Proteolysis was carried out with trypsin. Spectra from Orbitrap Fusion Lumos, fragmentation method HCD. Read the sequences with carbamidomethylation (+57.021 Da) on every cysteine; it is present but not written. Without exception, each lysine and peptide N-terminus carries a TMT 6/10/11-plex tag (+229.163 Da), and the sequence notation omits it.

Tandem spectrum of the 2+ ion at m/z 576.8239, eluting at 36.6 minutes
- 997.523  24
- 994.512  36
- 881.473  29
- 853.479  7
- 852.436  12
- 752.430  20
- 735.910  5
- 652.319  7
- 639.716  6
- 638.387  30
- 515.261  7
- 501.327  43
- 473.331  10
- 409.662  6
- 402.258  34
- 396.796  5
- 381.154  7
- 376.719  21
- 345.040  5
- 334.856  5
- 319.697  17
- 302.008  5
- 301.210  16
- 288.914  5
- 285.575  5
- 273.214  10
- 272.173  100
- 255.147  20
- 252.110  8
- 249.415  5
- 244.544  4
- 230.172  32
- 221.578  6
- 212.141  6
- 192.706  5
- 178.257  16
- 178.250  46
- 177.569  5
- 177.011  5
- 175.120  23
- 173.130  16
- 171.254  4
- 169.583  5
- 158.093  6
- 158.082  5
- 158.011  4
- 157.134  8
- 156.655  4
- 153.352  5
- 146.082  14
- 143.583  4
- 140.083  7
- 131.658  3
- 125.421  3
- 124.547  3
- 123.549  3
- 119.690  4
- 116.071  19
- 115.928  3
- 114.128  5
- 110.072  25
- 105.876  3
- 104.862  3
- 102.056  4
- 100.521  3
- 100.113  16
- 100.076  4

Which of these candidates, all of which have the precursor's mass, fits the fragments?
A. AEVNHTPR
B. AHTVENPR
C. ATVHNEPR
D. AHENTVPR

C, namely ATVHNEPR.

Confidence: very strong, 99%
Peak annotations: 102.056 (imm. E) | 110.072 (imm. H) | 158.093 (y1-NH3) | 175.120 (y1) | 230.172 (intact tag) | 252.110 (internal HN) | 255.147 (y2-NH3) | 272.173 (y2) | 273.214 (a1) | 301.210 (b1) | 319.697 (b4++) | 376.719 (b5++) | 381.154 (internal HNE) | 402.258 (b2) | 473.331 (a3) | 501.327 (b3) | 515.261 (y4) | 638.387 (b4) | 652.319 (y5) | 752.430 (b5) | 852.436 (y7) | 853.479 (a6) | 881.473 (b6)